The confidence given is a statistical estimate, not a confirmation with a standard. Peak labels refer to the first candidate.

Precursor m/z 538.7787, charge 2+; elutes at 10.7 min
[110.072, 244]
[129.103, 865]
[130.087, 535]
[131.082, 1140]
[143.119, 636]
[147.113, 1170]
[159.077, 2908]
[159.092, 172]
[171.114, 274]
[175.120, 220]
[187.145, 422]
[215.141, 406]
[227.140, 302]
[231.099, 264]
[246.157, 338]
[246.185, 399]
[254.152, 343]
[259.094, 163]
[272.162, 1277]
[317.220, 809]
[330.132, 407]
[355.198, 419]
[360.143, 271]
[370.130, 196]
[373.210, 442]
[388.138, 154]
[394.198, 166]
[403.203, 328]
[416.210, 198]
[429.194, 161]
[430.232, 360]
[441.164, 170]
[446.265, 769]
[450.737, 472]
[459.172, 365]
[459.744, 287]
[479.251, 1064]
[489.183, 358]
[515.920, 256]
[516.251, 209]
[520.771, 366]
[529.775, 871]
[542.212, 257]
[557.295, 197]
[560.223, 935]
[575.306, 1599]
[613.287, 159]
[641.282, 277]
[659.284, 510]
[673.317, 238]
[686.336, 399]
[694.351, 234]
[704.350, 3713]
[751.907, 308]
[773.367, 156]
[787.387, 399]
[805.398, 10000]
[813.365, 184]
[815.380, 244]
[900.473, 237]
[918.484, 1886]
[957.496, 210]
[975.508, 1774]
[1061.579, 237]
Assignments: 147.113 y1 +K; 246.185 y2 +V; 317.220 y3 +A; 446.265 y4 +E; 575.306 y5 +E; 704.350 y6 +E; 805.398 y7 +T; 403.203 y7^2; 918.484 y8 +L; 459.744 y8^2; 975.508 y9 +G; 159.077 b2 +TG; 272.162 b3 +L; 373.210 b4 +T; 129.103 y1-18; 130.087 y1-17; 557.295 y5-18; 686.336 y6-18; 787.387 y7-18; 394.198 y7-18^2; 900.473 y8-18; 450.737 y8-18^2; 957.496 y9-18; 479.251 y9-18^2; 254.152 b3-18; 355.198 b4-18; 613.287 b6-18; 813.365 b8-18; 131.082 a2; 529.775 precursor-18^2; 143.119 int. GL-28; 171.114 int. GL; 187.145 int. LT-28; 215.141 int. LT; 231.099 int. TE; 259.094 int. EE; 330.132 int. EEA; 360.143 int. TEE; 388.138 int. EEE; 459.172 int. EEEA; 489.183 int. TEEE
Rank 1: TGLTEEEAVK (near certain, 99%)
Mods: none
Formula: C45H77N11O19
Share of listed intensity explained: 85%
Taxon: Acididesulfobacillus acetoxydans
Neutral mass: 1075.543 Da
Order taken from the database: none

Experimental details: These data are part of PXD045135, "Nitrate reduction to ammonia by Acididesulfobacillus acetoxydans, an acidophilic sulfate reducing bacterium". The sample comes from Acididesulfobacillus acetoxydans. Conditions of this sample: strain: DSM 29876; material: cells; medium: anoxic basal medium with glycerol and yeast extract; time: mid-exponential phase; treatment: nitrate as electron acceptor (20 mM nitrate). Protease for the digest: trypsin. Note that the data were acquired on Orbitrap Exploris 480 with HCD fragmentation.